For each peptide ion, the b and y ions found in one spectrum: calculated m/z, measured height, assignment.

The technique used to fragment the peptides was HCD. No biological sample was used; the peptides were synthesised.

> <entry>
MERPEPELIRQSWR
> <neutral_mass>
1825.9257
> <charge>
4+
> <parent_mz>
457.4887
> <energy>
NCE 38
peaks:
(175.119,0.52) [y1]
(209.099,0.04) [b3++]
(257.626,0.02) [b4++]
(261.090,0.05) [b2]
(322.147,0.04) [b5++]
(361.198,0.05) [y2]
(366.699,0.04) [y5++]
(395.556,0.05) [y9+++]
(417.191,0.14) [b3]
(423.241,0.20) [y6++]
(448.230,0.12) [y3]
(470.921,0.02) [y11+++]
(479.783,0.69) [y7++]
(514.244,0.02) [b4]
(522.955,0.33) [y12+++]
(544.304,0.44) [y8++]
(565.969,0.76) [y13+++]
(576.289,0.21) [y4]
(592.830,1.00) [y9++]
(626.329,0.02) [b10++]
(643.287,0.22) [b5]
(657.352,0.06) [y10++]
(690.359,0.03) [b11++]
(705.878,0.47) [y11++]
(869.382,0.02) [b7]

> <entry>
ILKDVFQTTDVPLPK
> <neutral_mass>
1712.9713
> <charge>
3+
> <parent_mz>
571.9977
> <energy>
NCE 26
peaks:
(147.113,0.06) [y1]
(227.175,0.38) [b2]
(227.655,0.02) [y4++]
(244.166,0.58) [y2]
(277.189,0.02) [y5++]
(357.250,0.02) [y3]
(358.721,0.07) [b6++]
(385.226,0.14) [y7++]
(422.750,0.23) [b7++]
(435.750,0.09) [y8++]
(454.302,0.65) [y4]
(470.297,0.03) [b4]
(473.274,0.09) [b8++]
(499.779,0.06) [y9++]
(553.371,0.37) [y5]
(569.366,0.20) [b5]
(581.311,0.09) [b10++]
(668.398,0.75) [y6]
(716.434,0.35) [b6]
(744.409,0.73) [y13++]
(769.445,0.88) [y7]
(800.951,0.32) [y14++]
(844.493,0.25) [b7]
(870.493,1.00) [y8]
(945.540,0.07) [b8]
(998.552,0.07) [y9]
(1161.615,0.05) [b10]

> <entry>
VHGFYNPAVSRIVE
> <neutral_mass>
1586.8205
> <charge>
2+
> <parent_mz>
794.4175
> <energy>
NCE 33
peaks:
(148.060,0.04) [y1]
(237.135,0.90) [b2]
(247.129,0.01) [y2]
(294.156,0.37) [b3]
(441.224,0.12) [b4]
(516.314,0.02) [y4]
(603.346,0.12) [y5]
(604.288,0.09) [b5]
(614.815,0.03) [b11++]
(671.357,0.07) [b12++]
(702.414,0.05) [y6]
(718.331,0.10) [b6]
(720.891,0.05) [b13++]
(744.883,0.44) [y13++]
(773.452,0.04) [y7]
(870.504,0.56) [y8]
(886.421,0.03) [b8]
(984.547,0.30) [y9]
(1147.611,0.30) [y10]
(1294.679,0.17) [y11]
(1351.700,1.00) [y12]

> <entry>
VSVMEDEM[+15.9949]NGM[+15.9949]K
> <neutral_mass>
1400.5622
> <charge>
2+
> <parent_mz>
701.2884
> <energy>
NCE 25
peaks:
(147.113,0.07) [y1]
(187.108,0.29) [b2]
(286.176,0.26) [b3]
(294.148,0.04) [y2]
(351.170,0.07) [y3]
(417.217,0.09) [b4]
(465.213,0.09) [y4]
(493.184,0.02) [y8++]
(546.259,0.06) [b5]
(558.704,0.38) [y9++]
(608.238,0.46) [y10++]
(612.248,0.11) [y5]
(651.754,0.17) [y11++]
(661.286,0.04) [b6]
(741.291,0.16) [y6]
(790.329,0.02) [b7]
(856.318,0.53) [y7]
(937.364,0.01) [b8]
(985.360,0.86) [y8]
(1051.407,0.02) [b9]
(1116.401,1.00) [y9]
(1215.469,0.22) [y10]
(1255.464,0.02) [b11]
(1302.501,0.13) [y11]

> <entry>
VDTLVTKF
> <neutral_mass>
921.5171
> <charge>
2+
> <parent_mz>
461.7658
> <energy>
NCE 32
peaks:
(166.086,0.42) [y1]
(215.103,1.00) [b2]
(294.181,0.93) [y2]
(304.194,0.03) [y5++]
(316.150,0.43) [b3]
(354.718,0.02) [y6++]
(379.226,0.02) [b7++]
(395.229,0.93) [y3]
(412.232,0.04) [y7++]
(429.234,0.26) [b4]
(494.297,0.82) [y4]
(607.381,0.33) [y5]
(708.429,0.49) [y6]
(757.445,0.01) [b7]
(823.456,0.52) [y7]

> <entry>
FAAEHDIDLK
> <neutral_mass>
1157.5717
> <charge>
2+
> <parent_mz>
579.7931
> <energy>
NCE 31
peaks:
(147.113,0.52) [y1]
(219.113,0.42) [b2]
(260.197,1.00) [y2]
(290.150,0.16) [b3]
(370.701,0.09) [y6++]
(375.224,0.10) [y3]
(419.193,0.05) [b4]
(435.222,0.06) [y7++]
(470.740,0.34) [y8++]
(488.308,0.11) [y4]
(506.259,0.38) [y9++]
(556.251,0.09) [b5]
(603.335,0.13) [y5]
(671.278,0.14) [b6]
(740.394,0.31) [y6]
(784.362,0.08) [b7]
(869.436,0.17) [y7]
(899.389,0.66) [b8]
(940.473,0.35) [y8]
(1011.511,0.08) [y9]
(1012.473,0.10) [b9]

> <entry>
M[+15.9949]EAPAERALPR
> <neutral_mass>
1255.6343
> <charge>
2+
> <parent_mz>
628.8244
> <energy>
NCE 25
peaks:
(175.119,0.08) [y1]
(272.172,0.08) [y2]
(277.085,0.08) [b2]
(306.701,0.05) [y5++]
(348.122,0.14) [b3]
(385.256,0.01) [y3]
(436.700,0.01) [b8++]
(455.267,0.06) [y8++]
(456.293,0.04) [y4]
(490.785,1.00) [y9++]
(493.242,0.01) [b9++]
(555.307,0.03) [y10++]
(612.394,0.10) [y5]
(645.255,0.05) [b6]
(801.356,0.02) [b7]
(872.393,0.01) [b8]
(909.526,0.03) [y8]
(985.477,0.10) [b9]
(1082.530,0.03) [b10]

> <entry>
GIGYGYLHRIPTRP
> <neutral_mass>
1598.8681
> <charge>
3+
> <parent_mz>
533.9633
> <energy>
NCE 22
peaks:
(116.071,0.06) [y1]
(171.113,0.12) [b2]
(228.134,0.04) [b3]
(370.232,0.02) [y6++]
(391.198,0.02) [b4]
(438.762,0.02) [y7++]
(470.272,0.03) [y4]
(495.304,0.04) [y8++]
(509.267,0.01) [b9++]
(565.809,0.03) [b10++]
(576.835,0.02) [y9++]
(605.346,0.23) [y10++]
(686.878,0.09) [y11++]
(715.389,1.00) [y12++]

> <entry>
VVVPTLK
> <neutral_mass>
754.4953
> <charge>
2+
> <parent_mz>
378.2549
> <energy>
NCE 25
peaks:
(147.113,0.05) [y1]
(199.144,0.50) [b2]
(229.652,0.02) [y4++]
(260.197,0.07) [y2]
(279.186,0.03) [y5++]
(298.213,0.03) [b3]
(361.245,0.05) [y3]
(458.297,0.59) [y4]
(557.366,1.00) [y5]
(656.434,0.31) [y6]